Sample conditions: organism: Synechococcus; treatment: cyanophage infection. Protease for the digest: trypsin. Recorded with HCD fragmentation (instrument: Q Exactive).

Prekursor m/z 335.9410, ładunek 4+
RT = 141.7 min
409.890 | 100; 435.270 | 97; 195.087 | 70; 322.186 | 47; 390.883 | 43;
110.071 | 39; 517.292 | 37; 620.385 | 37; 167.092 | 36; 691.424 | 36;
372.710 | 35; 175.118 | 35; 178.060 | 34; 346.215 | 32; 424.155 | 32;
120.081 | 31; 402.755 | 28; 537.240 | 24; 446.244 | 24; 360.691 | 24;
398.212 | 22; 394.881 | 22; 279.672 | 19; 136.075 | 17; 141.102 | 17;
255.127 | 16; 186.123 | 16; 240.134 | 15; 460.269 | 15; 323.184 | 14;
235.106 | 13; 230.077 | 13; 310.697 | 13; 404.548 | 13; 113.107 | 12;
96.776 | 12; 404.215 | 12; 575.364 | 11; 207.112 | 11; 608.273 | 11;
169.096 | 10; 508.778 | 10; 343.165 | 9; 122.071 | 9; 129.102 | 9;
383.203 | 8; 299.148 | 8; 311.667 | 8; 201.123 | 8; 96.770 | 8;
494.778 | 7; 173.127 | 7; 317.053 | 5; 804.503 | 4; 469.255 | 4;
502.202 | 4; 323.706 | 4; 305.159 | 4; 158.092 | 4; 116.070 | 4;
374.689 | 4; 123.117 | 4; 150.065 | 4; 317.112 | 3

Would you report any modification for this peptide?
Yes. On the peptide: carbamidomethylation on K8.

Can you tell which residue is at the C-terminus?
Arginine, symbol R.

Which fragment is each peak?
- 175.118: y1 +R
- 322.186: y2 +F
- 435.270: y3 +L
- 620.385: y4 +K[Carbamidomethyl]
- 310.697: y4++
- 691.424: y5 +A
- 346.215: y5++
- 804.503: y6 +L
- 402.755: y6++
- 460.269: y7++ +D
- 517.292: y8++ +N
- 390.883: y9+++ +H
- 409.890: y10+++ +G
- 537.240: b5
- 158.092: y1-NH3
- 305.159: y2-NH3
- 508.778: y8-NH3++
- 167.092: int. GH-CO
- 195.087: int. GH
- 230.077: int. ND
- 424.155: int. GHND
- 110.071: immonium H
- 120.081: immonium F

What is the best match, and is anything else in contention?
LGHNDLAK[Carbamidomethyl]LFR (confidence 0.90)

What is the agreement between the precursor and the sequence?
theoretical_mz=335.9413; error=-0.9 ppm.

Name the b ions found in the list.
b5.

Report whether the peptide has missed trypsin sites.
It has none.

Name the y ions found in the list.
y1, y2, y3, y4, y5, y6, y7, y8, y9 and y10.